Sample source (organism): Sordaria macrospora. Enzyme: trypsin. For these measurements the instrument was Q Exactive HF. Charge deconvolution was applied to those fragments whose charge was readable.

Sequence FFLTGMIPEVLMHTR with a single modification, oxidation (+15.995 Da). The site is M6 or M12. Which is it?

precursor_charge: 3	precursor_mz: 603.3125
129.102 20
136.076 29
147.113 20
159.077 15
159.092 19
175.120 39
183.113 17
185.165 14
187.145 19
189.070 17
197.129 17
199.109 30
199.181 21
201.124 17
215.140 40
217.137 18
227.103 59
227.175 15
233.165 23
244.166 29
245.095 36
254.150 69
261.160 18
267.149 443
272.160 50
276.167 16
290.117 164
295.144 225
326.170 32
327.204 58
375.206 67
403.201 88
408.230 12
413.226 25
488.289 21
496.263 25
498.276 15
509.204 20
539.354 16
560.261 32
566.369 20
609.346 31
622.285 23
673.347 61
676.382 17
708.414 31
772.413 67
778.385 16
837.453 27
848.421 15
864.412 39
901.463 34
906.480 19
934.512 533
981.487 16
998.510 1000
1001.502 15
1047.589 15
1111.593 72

Site assignment: M12 (FFLTGMIPEVLM(ox)HTR). It is M12, and not M6, that fits y6+ at 772.413, y8+ at 998.510 and y9+ at 1111.593.

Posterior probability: 99%
Ion assignments:
| m/z | ion |
|---|---|
| 159.077 | int. TG |
| 175.120 | y1+ |
| 187.145 | int. LT-CO |
| 189.070 | int. GM |
| 197.129 | int. LT-H2O |
| 199.109 | int. PE-CO |
| 215.140 | int. LT |
| 227.103 | int. PE |
| 233.165 | int. FL-CO |
| 254.150 | int. LTG-H2O |
| 261.160 | int. FL |
| 267.149 | a2+ |
| 272.160 | int. LTG |
| 276.167 | y2+ |
| 290.117 | int. TGM |
| 295.144 | b2+ |
| 326.170 | int. PEV |
| 403.201 | int. LTGM |
| 408.230 | b3+ |
| 413.226 | y3+ |
| 496.263 | y4-CH4SO+ |
| 560.261 | y4+ |
| 609.346 | y5-CH4SO+ |
| 673.347 | y5+ |
| 708.414 | y6-CH4SO+ |
| 772.413 | y6+ |
| 837.453 | y7-CH4SO+ |
| 901.463 | y7+ |
| 934.512 | y8-CH4SO+ |
| 981.487 | y8-NH3+ |
| 998.510 | y8+ |
| 1047.589 | y9-CH4SO+ |
| 1111.593 | y9+ |